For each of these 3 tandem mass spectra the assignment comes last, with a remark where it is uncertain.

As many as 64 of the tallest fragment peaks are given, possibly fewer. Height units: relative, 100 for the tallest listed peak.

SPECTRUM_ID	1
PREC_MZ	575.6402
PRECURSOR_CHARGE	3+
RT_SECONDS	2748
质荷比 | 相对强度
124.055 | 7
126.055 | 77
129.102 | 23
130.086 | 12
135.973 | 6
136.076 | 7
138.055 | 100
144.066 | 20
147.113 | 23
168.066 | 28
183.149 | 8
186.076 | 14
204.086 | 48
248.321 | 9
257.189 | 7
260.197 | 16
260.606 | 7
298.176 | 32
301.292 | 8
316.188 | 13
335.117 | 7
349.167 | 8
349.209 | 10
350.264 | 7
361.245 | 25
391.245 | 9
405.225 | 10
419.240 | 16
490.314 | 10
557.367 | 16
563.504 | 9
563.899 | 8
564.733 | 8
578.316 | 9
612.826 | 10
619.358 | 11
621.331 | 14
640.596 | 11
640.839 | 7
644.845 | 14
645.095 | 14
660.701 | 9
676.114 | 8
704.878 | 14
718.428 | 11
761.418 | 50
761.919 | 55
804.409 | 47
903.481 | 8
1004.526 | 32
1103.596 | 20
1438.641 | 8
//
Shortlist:
- LPAHVTVPETQTTK, carrying O-linked sugar of composition HexNAc1 (+203.079 Da) at an undetermined site (fairly confident)
Neutral mass: 1723.899 Da
Identified fragments: 129.102 -> y1-H2O+ | 130.086 -> y1-NH3+ | 138.055 -> HexNAc fragment | 144.066 -> HexNAc fragment | 147.113 -> y1+ | 168.066 -> HexNAc-2H2O | 183.149 -> a2+ | 186.076 -> HexNAc-H2O | 204.086 -> HexNAc | 298.176 -> internal-TVP | 349.209 -> y3+ | 391.245 -> a4+ | 405.225 -> internal-PAHV | 419.240 -> b4+ | 578.316 -> y5+ | 619.358 -> b6+ | 704.878 -> y13++ | 718.428 -> b7+ | 761.418 -> Y0++ | 761.919 -> Y0++ M+1 | 804.409 -> y7+ | 903.481 -> y8+ | 1004.526 -> y9+ | 1103.596 -> y10+

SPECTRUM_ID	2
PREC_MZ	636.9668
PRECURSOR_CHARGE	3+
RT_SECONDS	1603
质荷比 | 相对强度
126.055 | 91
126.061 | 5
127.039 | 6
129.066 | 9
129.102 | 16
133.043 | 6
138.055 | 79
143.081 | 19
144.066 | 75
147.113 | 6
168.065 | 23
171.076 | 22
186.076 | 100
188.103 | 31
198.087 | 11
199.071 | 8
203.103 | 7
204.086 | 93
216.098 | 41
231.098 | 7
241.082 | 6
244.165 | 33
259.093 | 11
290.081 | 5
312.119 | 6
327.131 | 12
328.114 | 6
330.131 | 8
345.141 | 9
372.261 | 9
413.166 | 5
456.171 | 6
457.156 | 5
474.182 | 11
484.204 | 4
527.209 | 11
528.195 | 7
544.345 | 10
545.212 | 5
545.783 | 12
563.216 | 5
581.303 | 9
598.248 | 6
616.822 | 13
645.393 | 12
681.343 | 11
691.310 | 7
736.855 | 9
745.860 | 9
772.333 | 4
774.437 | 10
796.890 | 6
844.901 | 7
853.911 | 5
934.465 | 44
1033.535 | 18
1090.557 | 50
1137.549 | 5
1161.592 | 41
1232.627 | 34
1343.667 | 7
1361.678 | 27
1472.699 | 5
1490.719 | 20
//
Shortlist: unknown
Neutral mass: 1907.879 Da

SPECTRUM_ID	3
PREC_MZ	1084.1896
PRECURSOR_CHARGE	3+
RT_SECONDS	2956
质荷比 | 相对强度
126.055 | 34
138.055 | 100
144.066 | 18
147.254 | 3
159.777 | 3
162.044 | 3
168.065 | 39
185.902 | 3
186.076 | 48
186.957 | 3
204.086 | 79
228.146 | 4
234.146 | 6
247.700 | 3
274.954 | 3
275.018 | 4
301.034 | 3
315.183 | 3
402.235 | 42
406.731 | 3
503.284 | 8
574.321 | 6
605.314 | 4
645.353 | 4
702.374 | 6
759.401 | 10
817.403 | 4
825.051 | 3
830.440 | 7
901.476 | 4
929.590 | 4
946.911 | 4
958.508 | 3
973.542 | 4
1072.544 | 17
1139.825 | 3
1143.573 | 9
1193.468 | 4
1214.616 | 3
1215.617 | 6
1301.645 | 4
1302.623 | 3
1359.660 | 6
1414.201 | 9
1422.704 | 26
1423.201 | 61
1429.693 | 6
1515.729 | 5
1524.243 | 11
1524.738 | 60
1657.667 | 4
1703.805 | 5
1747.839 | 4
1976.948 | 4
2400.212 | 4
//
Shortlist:
- RAPTSTPSSASVC[Carbamidomethyl]IAGSAAGGGAAGGAATPASK plus O-linked sugar of composition HexNAc2 (+406.159 Da), site not determined (fairly confident)
Neutral mass: 3249.547 Da
Identified fragments: 138.055 -> HexNAc fragment | 144.066 -> HexNAc fragment | 168.065 -> HexNAc-2H2O | 186.076 -> HexNAc-H2O | 204.086 -> HexNAc | 228.146 -> b2+ | 234.146 -> y2+ | 402.235 -> y4+ | 503.284 -> y5+ | 574.321 -> y6+ | 645.353 -> y7+ | 702.374 -> y8+ | 759.401 -> y9+ | 830.440 -> y10+ | 901.476 -> y11+ | 958.508 -> y12+ | 1072.544 -> y14+ | 1143.573 -> y15+ | 1214.616 -> y16+ | 1301.645 -> y17+ | 1302.623 -> b13+ | 1422.704 -> Y0++ | 1423.201 -> Y0++ M+1 | 1429.693 -> y19+ | 1524.243 -> Y1++

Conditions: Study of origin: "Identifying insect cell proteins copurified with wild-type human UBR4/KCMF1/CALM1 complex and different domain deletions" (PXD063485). The sample originates from Trichoplusia ni. Human UBR4/KCMF1/CALM1 E4 ubiquitin ligase complexes (wild type and deletions of the KCMF1 ZZ-DZB domain, the UBR4 BS2 domain or the UBR4 UBL domain) were purified from insect cells. LC-MS identified insect proteins that copurify with the complexes, looking for proteins lost on domain deletion. Digests with three proteases were used to map the native N-termini of the copurified proteins. Each run is a combined search result covering several complex variants. Recorded for this sample: strain: High Five cells; material: purified recombinant human UBR4/KCMF1/CALM1 complex with copurified insect proteins; extract: HisTrap affinity and size-exclusion purification. Cleavage enzyme: trypsin. Spectra were recorded on Orbitrap Exploris 480 using HCD fragmentation.